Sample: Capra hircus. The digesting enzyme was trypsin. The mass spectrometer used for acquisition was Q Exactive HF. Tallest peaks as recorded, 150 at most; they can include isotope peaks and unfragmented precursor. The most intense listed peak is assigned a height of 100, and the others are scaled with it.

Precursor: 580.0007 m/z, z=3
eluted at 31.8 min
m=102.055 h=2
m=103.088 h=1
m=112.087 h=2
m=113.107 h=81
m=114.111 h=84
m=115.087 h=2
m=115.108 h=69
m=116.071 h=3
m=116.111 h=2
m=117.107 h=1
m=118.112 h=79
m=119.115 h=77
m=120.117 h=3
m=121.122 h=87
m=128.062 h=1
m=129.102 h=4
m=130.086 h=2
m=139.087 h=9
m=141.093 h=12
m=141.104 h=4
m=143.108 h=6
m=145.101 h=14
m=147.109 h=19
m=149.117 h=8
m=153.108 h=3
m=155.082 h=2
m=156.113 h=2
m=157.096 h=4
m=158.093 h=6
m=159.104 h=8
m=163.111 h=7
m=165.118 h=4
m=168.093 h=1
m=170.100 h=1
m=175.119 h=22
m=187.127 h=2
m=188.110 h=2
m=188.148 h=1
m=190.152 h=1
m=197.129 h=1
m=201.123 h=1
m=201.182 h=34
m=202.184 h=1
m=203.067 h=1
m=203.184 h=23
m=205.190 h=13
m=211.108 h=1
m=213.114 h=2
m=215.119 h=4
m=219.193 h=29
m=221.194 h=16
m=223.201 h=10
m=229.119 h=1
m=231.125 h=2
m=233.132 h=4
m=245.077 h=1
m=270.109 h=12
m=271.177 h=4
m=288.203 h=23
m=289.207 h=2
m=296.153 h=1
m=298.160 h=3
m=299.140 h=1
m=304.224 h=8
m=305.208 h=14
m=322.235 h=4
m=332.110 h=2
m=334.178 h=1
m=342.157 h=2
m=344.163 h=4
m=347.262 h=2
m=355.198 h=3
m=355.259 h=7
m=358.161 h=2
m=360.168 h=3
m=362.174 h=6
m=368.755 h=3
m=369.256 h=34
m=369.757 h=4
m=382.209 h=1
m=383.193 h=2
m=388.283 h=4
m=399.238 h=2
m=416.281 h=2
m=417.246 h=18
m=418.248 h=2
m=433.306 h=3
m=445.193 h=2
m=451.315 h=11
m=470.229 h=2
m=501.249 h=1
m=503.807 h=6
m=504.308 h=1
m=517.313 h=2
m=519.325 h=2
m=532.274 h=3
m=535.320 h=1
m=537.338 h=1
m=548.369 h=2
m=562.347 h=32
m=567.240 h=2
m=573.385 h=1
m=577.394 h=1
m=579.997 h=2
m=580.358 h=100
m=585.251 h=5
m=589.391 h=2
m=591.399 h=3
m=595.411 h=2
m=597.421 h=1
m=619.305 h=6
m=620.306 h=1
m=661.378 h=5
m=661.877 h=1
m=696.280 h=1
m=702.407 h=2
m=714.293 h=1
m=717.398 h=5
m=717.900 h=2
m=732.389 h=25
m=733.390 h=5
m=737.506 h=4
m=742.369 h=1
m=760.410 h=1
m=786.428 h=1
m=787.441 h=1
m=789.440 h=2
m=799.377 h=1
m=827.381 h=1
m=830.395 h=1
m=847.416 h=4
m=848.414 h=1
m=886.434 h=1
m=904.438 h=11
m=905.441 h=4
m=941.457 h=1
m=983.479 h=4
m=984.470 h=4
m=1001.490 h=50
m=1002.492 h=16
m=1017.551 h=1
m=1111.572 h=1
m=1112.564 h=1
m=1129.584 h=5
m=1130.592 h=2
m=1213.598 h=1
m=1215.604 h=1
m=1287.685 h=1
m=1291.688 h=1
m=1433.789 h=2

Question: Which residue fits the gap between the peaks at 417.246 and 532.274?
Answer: The residue matching the gap of 115.028 is aspartate (D), residue mass 115.027.

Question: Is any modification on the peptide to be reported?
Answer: Yes. On the peptide: an iTRAQ 8-plex tag on the N-terminus and an iTRAQ 8-plex tag on K1.

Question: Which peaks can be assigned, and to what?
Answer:
m/z 102.055: E immonium
m/z 112.087: R-NH3 immonium
m/z 113.107: reporter
m/z 114.111: reporter
m/z 115.108: reporter
m/z 116.111: reporter
m/z 117.107: reporter
m/z 118.112: reporter
m/z 119.115: reporter
m/z 120.117: reporter
m/z 121.122: reporter
m/z 158.093: y1-NH3
m/z 175.119: y1
m/z 270.109: int PGD
m/z 271.177: y2-NH3
m/z 288.203: y2
m/z 289.207: y2 M+1
m/z 332.110: int SDE
m/z 358.161: int DEL
m/z 369.256: b1²⁺
m/z 369.757: b1²⁺ M+1
m/z 383.193: int PGDL
m/z 399.238: y3-H2O
m/z 417.246: y3
m/z 418.248: y3 M+1
m/z 445.193: int LSDE
m/z 470.229: int PGDLS
m/z 501.249: y9²⁺
m/z 503.807: b4²⁺
m/z 504.308: b4²⁺ M+1
m/z 532.274: y4
m/z 585.251: int PGDLSD
m/z 619.305: y5
m/z 620.306: y5 M+1
m/z 661.378: b7²⁺
m/z 661.877: b7²⁺ M+1
m/z 732.389: y6
m/z 733.390: y6 M+1
m/z 830.395: y7-NH3
m/z 847.416: y7
m/z 848.414: y7 M+1
m/z 886.434: y8-H2O
m/z 904.438: y8
m/z 905.441: y8 M+1
m/z 983.479: y9-H2O
m/z 984.470: y9-NH3
m/z 1001.490: y9
m/z 1002.492: y9 M+1

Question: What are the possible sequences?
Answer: (+304.21)-K(+304.21)PGDLSDELR (very strong)

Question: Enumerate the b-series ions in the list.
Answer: b1, b4 and b7.

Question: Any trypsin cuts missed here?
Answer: None present.